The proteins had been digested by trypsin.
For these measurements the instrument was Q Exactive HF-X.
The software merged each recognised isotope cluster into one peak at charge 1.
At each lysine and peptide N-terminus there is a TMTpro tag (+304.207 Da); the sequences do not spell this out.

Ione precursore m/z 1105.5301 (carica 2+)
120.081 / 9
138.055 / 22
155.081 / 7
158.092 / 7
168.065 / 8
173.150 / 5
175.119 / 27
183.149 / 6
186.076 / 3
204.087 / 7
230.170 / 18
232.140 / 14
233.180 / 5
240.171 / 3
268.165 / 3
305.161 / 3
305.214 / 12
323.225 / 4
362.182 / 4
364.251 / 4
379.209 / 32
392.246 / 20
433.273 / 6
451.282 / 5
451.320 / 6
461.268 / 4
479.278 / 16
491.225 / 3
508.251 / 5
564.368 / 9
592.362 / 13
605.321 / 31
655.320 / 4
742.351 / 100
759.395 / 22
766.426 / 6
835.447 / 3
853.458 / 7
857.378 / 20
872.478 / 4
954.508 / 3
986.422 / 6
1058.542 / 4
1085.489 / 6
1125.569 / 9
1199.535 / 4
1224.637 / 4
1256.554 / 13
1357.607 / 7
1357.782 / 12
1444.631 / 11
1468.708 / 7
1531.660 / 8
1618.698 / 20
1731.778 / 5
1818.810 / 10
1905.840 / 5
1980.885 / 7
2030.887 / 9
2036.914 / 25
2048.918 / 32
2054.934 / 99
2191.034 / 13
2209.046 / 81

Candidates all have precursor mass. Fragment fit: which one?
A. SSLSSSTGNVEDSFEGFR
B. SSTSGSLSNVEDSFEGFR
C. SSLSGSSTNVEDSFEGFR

A.

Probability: 0.99
Annotation: 120.081: imm. F | 158.092: y1-NH3 | 175.119: y1 | 305.161: y2-NH3 | 305.214: intact tag | 362.182: y3-NH3 | 364.251: a1 | 379.209: y3 | 392.246: b1 | 451.282: a2 | 461.268: b2-H2O | 479.278: b2 | 491.225: y4-NH3 | 508.251: y4 | 564.368: a3 | 592.362: b3 | 655.320: y5 | 742.351: y6 | 766.426: b5 | 835.447: b6-H2O | 853.458: b6 | 857.378: y7 | 954.508: b7 | 986.422: y8 | 1085.489: y9 | 1125.569: b9 | 1199.535: y10 | 1224.637: b10 | 1256.554: y11 | 1357.607: y12 | 1444.631: y13 | 1468.708: b12 | 1531.660: y14 | 1618.698: y15 | 1731.778: y16 | 1818.810: y17